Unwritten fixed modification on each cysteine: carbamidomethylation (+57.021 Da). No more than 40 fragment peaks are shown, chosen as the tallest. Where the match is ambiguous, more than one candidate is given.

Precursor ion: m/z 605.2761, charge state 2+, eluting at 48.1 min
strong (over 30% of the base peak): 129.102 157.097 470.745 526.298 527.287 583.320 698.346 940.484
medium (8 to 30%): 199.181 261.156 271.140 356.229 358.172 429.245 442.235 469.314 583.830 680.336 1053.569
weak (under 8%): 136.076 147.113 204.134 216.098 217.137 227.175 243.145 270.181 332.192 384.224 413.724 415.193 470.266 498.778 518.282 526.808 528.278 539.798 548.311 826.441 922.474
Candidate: TNYSVDGYYK, probability 0.60
Annotated peaks: {"147.113": "y1", "216.098": "b2", "129.102": "y1-18", "136.076": "immonium Y"}

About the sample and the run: The sample was obtained from Phaffia rhodozyma. Sample details: strain: CBS 6938; genotype: wild type; material: cells; time: 12 h culture; extract: K-ε-GG ubiquitin remnant peptide enrichment. Digestion of the proteins employed trypsin. Instrument: Q Exactive HF-X; fragmentation: HCD.